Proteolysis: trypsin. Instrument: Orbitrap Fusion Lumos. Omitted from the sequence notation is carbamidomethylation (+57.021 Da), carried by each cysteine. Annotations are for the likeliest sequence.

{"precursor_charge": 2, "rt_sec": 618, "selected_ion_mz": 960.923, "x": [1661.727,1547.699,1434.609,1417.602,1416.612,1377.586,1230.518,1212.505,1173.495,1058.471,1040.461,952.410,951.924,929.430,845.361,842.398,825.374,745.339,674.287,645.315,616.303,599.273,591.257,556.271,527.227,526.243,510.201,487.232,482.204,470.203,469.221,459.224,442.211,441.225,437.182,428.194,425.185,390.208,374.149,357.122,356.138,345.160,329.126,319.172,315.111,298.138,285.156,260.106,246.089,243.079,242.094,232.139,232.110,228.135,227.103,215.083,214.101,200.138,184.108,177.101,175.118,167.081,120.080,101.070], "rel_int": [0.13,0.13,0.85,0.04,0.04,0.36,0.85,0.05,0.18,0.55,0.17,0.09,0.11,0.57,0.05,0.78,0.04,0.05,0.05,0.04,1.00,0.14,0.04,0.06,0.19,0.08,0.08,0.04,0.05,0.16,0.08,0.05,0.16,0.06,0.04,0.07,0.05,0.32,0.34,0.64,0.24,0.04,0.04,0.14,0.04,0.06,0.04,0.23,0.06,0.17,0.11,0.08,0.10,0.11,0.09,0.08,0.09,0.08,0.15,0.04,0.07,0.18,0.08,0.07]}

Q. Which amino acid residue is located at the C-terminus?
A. Arginine, written R.

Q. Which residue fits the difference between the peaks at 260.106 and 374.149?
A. The separation is 114.043, consistent with asparagine (N) at residue mass 114.043.

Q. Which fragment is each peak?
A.
  175.12 y1
  232.14 y2
  319.17 y3
  390.21 y4
  616.30 y6
  745.34 y7
  842.40 y8
  929.43 y9
  1058.47 y10
  1173.50 y11
  1230.52 y12
  1377.59 y13
  1434.61 y14
  1547.70 y15
  1661.73 y16
  260.11 b2
  374.15 b3
  487.23 b4
  599.27 y6-NH3
  825.37 y8-NH3
  1040.46 y10-H2O
  1212.51 y12-H2O
  242.09 b2-H2O
  243.08 b2-NH3
  356.14 b3-H2O
  357.12 b3-NH3
  469.22 b4-H2O
  470.20 b4-NH3
  526.24 b5-H2O
  527.23 b5-NH3
  845.36 b8-H2O
  101.07 a1
  232.11 a2
  952.41 precursor-NH3²⁺
  200.14 internal-NL-CO
  227.10 internal-PE
  228.14 internal-NL
  246.09 internal-MN
  285.16 internal-NLG
  298.14 internal-PEA
  120.08 F immonium

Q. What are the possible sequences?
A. QMNLGFGDESPEPEASGR
Est. probability: 99%